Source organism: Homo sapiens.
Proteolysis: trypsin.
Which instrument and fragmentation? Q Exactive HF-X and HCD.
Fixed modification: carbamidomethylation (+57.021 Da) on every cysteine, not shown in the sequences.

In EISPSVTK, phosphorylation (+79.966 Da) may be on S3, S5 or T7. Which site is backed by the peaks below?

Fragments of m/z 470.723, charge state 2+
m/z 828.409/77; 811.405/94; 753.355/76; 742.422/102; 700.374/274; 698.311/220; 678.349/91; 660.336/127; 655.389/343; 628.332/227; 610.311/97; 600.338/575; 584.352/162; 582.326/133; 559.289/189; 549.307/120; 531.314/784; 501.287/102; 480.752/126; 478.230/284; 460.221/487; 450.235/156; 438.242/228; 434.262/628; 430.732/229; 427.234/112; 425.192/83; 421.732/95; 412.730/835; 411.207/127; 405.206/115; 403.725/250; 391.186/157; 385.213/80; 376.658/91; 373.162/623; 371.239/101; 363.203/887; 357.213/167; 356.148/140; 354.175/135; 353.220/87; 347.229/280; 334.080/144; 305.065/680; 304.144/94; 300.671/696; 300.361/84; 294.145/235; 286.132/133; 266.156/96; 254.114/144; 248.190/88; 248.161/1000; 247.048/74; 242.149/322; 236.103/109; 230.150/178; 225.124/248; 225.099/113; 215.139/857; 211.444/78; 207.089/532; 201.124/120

The observation of y5^2 at 266.156, y4 at 434.262 and y5 at 531.314 is consistent with S3 and inconsistent with S5. The signal assigned to y2 at 248.161, y4 at 434.262 and y5 at 531.314 is compatible with S3 and not with T7. Result: site S3, EIS(+79.97)PSVTK.

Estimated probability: 95%
Matched peaks:
248.161	y2
347.229	y3
434.262	y4
531.314	y5
266.156	y5^2
698.311	y6
811.405	y7
230.150	y2-H2O
600.338	y6-H3PO4
300.671	y6-H3PO4^2
357.213	y7-H3PO4^2
225.124	b2-H2O
215.139	a2
421.732	parent-H3PO4^2